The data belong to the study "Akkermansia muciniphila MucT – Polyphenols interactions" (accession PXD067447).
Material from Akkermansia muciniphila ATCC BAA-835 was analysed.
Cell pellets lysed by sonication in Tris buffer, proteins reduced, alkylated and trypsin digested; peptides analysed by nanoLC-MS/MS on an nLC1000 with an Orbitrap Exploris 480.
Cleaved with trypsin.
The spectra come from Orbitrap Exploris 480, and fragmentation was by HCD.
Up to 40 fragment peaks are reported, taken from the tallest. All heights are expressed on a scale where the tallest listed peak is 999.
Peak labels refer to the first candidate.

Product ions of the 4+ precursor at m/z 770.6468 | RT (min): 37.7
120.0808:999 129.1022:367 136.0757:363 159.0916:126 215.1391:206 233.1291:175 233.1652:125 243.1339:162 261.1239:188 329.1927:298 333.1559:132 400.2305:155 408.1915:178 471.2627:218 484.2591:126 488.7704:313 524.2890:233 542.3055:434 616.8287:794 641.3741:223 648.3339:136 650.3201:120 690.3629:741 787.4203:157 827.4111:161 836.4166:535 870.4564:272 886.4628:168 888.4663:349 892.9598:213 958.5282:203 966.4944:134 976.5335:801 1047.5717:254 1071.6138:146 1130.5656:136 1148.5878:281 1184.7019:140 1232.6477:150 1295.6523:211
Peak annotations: 120.0808 immonium F, 136.0757 immonium Y, 215.1391 a(2), 233.1291 internal PY-CO, 243.1339 b(2), 261.1239 internal PY, 329.1927 y(3), 333.1559 internal FGQ, 400.2305 y(4), 408.1915 internal PYF, 471.2627 y(5), 484.2591 b(9)-H2O++, 488.7704 y(10)++, 524.2890 y(11)++, 542.3055 y(6), 616.8287 y(13)++, 641.3741 y(7), 648.3339 b(11)++, 650.3201 internal PYFIE, 690.3629 y(14)++, 787.4203 b(7), 827.4111 y(16)-H2O++, 836.4166 y(16)++, 870.4564 b(8)-H2O, 888.4663 b(8), 892.9598 y(17)++, 958.5282 y(10)-H2O, 966.4944 y(18)++, 976.5335 y(10), 1047.5717 y(11), 1130.5656 b(10)-H2O, 1148.5878 b(10), 1232.6477 y(13), 1295.6523 b(11)
Sequence: EISKETVTPYFIEYFGQAPTHVAAAPGR
Match confidence: very strong, 99%
Alternatives: n/a
Modified residues: none | Elemental formula: C142H211N35O42 | Monoisotopic mass: 3078.5451 Da | Error: +4.2 ppm | Share of listed intensity explained: 90% | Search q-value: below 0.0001 | Protein match: Galactokinase (Amuc_0969, B2UQR6) | Taxon: Akkermansia muciniphila | Neutral mass: 3078.558 Da